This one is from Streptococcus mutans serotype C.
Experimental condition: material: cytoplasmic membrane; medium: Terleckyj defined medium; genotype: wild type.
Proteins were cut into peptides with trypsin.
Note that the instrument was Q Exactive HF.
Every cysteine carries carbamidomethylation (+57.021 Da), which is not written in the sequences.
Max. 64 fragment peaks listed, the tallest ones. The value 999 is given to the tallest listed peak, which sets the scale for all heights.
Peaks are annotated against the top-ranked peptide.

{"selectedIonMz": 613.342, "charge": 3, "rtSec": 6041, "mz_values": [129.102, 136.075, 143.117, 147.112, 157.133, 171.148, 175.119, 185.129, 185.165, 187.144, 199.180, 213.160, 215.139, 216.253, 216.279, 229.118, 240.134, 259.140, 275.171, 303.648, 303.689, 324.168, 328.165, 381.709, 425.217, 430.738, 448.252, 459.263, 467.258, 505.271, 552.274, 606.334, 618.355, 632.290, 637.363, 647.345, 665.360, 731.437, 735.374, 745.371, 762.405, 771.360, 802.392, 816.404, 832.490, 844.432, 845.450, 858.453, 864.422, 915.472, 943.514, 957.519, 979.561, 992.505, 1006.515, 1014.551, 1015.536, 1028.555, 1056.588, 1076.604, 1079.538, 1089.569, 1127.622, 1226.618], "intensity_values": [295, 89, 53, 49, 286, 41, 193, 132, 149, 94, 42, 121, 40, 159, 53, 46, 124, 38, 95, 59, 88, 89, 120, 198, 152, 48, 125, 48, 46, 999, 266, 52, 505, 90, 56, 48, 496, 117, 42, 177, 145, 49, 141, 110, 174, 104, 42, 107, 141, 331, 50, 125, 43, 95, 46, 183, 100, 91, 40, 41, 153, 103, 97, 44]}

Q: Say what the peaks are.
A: 175.119: y1; 187.144: int(TL-CO); 215.139: int(TL); 229.118: int(LD); 259.140: y2-NH3; 324.168: b3; 381.709: b7 2+; 448.252: y4; 505.271: y5; 552.274: b5; 618.355: y6; 637.363: a6; 647.345: b6-H2O; 665.360: b6; 731.437: y7; 762.405: b7; 832.490: y8; 979.561: y9; 1076.604: y10; 1089.569: b10-H2O

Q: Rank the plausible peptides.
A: SVHLDLPPFTLIGATTR
Probability correct: 0.99

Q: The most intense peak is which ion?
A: For m/z 505.271, the assignment is y5: the last 5 residues (GATTR), charge 1+.